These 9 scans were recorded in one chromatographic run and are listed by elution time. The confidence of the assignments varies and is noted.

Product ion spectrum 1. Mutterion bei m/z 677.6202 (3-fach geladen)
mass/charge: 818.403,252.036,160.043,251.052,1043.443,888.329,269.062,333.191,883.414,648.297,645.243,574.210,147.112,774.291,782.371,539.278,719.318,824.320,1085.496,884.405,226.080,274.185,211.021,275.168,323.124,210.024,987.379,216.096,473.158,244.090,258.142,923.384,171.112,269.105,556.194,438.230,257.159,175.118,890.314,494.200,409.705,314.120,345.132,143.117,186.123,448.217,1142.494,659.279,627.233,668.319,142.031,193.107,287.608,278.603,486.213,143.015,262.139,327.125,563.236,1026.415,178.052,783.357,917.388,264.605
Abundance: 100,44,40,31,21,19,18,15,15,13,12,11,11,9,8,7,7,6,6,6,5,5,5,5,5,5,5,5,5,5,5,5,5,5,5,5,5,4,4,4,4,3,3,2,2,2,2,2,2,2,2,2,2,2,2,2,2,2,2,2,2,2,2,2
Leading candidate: HMGM[Oxidation]TAENVC[Carbamidomethyl]TNETYQK via the M+1 peak (prob. 0.95)
Peak assignments: {"y1": 147.11, "y2": 275.17, "y3": 438.23, "y4": 539.28, "y5": 668.32, "y6": 782.37, "y7": 883.41, "y8": 1043.44, "y9": 1142.49, "b2": 269.11, "b4": 473.16, "b5": 574.21, "b5^2": 287.61, "b6": 645.24, "b6^2": 323.12, "b7": 774.29, "b8": 888.33, "b9": 987.38, "b9^2": 494.20, "y2-18": 257.16, "y2-17": 258.14, "y8-17": 1026.42, "y9-17^2": 563.24, "b5-18": 556.19, "b5-18^2": 278.60, "b6-18": 627.23, "b6-18^2": 314.12}

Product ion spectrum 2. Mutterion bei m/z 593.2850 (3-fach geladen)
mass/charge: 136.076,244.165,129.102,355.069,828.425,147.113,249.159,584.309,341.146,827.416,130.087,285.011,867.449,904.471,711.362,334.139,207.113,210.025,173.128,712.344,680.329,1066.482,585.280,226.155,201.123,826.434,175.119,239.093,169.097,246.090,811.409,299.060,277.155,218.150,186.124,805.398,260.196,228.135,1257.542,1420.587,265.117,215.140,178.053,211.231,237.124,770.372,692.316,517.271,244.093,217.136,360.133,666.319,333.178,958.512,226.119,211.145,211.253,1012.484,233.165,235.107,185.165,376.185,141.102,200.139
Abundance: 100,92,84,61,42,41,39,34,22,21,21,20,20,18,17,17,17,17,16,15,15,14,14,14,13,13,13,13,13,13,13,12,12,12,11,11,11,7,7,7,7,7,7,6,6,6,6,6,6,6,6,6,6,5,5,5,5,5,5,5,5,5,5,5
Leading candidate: IYEDNEGKPFPQDPK via the M+1 peak (prob. 0.70); IYEDN[Deamidated]EGKPFPQDPK (prob. 0.15)
Deamidation and a 13C precursor both add about 1 Da.
Peak assignments under the best match: {"y1": 147.11, "y2": 244.17, "y5": 584.31, "y7": 828.43, "b2": 277.16, "y1-18": 129.10, "y1-17": 130.09, "y2-18": 226.16, "a2": 249.16, "PQD internal": 341.15, "imm. Y": 136.08}

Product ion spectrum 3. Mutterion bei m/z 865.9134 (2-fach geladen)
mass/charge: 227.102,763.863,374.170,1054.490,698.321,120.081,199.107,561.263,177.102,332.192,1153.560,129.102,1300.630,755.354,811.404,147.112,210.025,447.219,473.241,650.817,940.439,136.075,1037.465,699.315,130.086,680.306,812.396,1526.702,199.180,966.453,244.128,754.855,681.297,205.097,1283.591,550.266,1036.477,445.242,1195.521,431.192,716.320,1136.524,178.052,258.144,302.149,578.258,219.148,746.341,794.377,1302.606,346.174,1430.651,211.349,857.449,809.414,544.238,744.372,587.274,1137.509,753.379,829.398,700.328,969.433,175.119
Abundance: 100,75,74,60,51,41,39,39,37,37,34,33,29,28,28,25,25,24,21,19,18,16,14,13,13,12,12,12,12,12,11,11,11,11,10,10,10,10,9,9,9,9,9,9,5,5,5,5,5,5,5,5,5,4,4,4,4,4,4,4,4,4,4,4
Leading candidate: GFPEFVNELHNN[Deamidated]GQK (prob. 0.99)
Peak assignments: {"y1": 147.11, "y3": 332.19, "y4": 447.22, "y5": 561.26, "y6": 698.32, "y7": 811.40, "y8": 940.44, "y9": 1054.49, "y10": 1153.56, "y11": 1300.63, "y11^2": 650.82, "y13^2": 763.86, "b2": 205.10, "b3": 302.15, "b4": 431.19, "b5": 578.26, "y1-18": 129.10, "y1-17": 130.09, "y2-17": 258.14, "y5-17": 544.24, "y6-17": 681.30, "y7-17": 794.38, "y9-18": 1036.48, "y9-17": 1037.47, "y10-17": 1136.52, "y11-17": 1283.59, "y13-18^2": 754.86, "y13-17^2": 755.35, "a2": 177.10, "a5": 550.27, "PE-28 internal": 199.11, "PE internal": 227.10, "FPE internal": 374.17, "PEFV internal": 473.24, "PEFVNE internal": 716.32, "imm. F": 120.08}

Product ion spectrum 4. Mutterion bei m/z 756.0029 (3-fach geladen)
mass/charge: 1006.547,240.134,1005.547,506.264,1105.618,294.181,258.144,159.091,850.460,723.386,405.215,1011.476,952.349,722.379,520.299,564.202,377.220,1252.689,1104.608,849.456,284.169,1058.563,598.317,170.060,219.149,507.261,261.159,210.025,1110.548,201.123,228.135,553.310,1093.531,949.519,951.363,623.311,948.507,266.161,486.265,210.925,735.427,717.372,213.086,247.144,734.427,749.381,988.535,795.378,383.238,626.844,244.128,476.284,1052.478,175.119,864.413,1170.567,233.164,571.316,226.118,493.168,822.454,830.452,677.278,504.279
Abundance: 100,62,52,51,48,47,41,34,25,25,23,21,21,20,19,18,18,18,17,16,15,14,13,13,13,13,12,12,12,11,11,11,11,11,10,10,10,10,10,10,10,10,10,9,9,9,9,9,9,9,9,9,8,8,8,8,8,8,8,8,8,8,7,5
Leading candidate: QEHDAIC[Carbamidomethyl]DWVFDKDPDFK via the M+1 peak (prob. 0.90)
Peak assignments: {"y2": 294.18, "y4": 506.26, "y6": 749.38, "y7": 864.41, "y8": 1011.48, "y9": 1110.55, "y9-17": 1093.53, "b4-17": 493.17, "b5-17": 564.20, "b6-17": 677.28, "b8-18": 951.36, "b8-17": 952.35, "imm. W": 159.09}

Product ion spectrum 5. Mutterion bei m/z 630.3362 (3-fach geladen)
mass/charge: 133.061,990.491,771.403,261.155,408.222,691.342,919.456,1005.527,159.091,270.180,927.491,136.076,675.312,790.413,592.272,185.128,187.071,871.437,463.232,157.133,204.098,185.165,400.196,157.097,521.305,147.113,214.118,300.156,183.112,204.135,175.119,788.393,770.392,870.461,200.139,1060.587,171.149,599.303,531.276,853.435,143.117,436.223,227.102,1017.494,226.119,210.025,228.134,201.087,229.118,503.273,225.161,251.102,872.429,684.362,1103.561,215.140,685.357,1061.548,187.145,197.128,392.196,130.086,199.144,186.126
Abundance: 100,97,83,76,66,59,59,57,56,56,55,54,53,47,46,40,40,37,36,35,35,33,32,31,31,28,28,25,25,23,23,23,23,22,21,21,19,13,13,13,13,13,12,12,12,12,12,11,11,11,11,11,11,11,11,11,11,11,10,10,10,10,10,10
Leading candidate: KAEGTGMLTAGVSYIFGGK via the M+2 peak (prob. 0.90)
Peak assignments: {"y1": 147.11, "y2": 204.14, "y3": 261.16, "y4": 408.22, "y5": 521.31, "y6": 684.36, "y7": 771.40, "y8": 870.46, "y9": 927.49, "b2": 200.14, "b7": 675.31, "b8": 788.39, "b11": 1017.49, "y1-17": 130.09, "y8-17": 853.44, "b2-17": 183.11, "b8-18": 770.39, "b9-18": 871.44, "b9-17": 872.43, "b9-18^2": 436.22, "AGV internal": 228.13, "imm. Y": 136.08}

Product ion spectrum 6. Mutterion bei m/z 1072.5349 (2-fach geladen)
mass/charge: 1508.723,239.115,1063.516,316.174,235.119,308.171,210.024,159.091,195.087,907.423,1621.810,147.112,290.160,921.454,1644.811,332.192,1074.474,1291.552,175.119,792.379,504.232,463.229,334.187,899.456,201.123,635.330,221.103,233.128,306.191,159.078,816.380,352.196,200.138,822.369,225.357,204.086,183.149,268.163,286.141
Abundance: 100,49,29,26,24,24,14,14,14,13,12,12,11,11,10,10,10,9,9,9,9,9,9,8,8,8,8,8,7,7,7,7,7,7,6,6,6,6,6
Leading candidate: WPHTIPYVLEDSLEMNAK via the M+1 peak (prob. 0.90)
Peak assignments: {"y1": 147.11, "y3": 332.19, "y4": 463.23, "y7": 792.38, "y8": 907.42, "y13": 1508.72, "y14": 1621.81, "b5": 635.33, "y2-18": 200.14, "y2-17": 201.12, "y16-18^2": 921.45, "b4-18": 504.23, "parent-17^2": 1063.52, "HT-18 internal": 221.10, "PH internal": 235.12, "HT internal": 239.12, "HTI-18 internal": 334.19, "HTI internal": 352.20, "imm. W": 159.09}

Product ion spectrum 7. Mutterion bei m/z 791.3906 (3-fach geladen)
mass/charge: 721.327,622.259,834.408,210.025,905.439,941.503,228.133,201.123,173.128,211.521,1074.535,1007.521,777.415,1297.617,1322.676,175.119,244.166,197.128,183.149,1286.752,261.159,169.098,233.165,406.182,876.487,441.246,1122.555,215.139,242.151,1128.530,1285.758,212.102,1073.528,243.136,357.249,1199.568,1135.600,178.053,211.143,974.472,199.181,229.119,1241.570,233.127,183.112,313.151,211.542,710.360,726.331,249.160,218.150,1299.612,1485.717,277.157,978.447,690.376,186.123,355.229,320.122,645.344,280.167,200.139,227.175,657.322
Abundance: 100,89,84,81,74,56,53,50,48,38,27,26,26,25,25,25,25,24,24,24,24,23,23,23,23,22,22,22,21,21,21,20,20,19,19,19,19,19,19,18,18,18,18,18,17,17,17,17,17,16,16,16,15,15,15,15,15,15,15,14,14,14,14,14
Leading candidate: KDYWILNYSNPAAIVSEAC[Carbamidomethyl]R via the M+2 peak (prob. 0.90)
Peak assignments: {"y1": 175.12, "y3": 406.18, "y5": 622.26, "y6": 721.33, "y7": 834.41, "y8": 905.44, "y10": 1073.53, "b10": 1297.62, "b17-17^2": 974.47, "AAIV internal": 355.23, "y10 isotope": 1074.54}

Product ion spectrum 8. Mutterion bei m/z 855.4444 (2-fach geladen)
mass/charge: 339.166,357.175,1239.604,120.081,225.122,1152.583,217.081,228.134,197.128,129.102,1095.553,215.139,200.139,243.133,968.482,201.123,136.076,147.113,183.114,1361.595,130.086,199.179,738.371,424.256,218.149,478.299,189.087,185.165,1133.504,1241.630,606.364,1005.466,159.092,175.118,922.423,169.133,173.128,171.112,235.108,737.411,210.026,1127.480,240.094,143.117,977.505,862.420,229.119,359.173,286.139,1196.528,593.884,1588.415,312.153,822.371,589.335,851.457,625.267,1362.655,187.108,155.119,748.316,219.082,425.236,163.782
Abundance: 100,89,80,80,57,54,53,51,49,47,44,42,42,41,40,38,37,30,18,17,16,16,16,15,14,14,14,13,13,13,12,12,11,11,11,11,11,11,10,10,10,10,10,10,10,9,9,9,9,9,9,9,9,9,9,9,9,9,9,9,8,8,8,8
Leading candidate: ELNISGPFNMQFLAK via the M+1 peak (prob. 0.99)
Peak assignments: {"y1": 147.11, "y2": 218.15, "y4": 478.30, "y5": 606.36, "y6": 737.41, "y7": 851.46, "y9": 1095.55, "y10": 1152.58, "y11": 1239.60, "b2": 243.13, "b3": 357.18, "y1-18": 129.10, "y1-17": 130.09, "y2-18": 200.14, "y2-17": 201.12, "y5-17": 589.34, "b2-18": 225.12, "b3-18": 339.17, "b12-17": 1361.60, "a2": 215.14, "LN internal": 228.13, "PFN internal": 359.17, "imm. F": 120.08}

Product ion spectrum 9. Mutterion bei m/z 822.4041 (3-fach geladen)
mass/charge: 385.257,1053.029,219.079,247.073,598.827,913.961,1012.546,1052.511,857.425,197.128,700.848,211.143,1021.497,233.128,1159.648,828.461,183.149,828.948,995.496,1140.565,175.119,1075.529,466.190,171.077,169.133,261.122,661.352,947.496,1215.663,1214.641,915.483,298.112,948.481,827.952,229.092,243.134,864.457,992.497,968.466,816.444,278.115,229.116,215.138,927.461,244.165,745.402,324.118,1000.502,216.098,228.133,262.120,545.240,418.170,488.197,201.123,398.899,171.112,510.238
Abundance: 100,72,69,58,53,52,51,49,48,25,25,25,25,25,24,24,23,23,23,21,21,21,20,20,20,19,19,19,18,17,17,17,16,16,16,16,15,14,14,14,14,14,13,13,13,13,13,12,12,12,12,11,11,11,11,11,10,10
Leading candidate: DMINYLTTAEDIRGPWSDPIR via the M+2 peak (prob. 0.90)
Peak assignments: {"y1": 175.12, "y3": 385.26, "y8": 927.46, "y10^2": 598.83, "y15^2": 857.43, "y16^2": 913.96, "y17^2": 995.50, "y18^2": 1052.51, "b2": 247.07, "a2": 219.08}

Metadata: Peptides were generated by digestion with trypsin. The mass spectrometer used for acquisition was Q Exactive HF.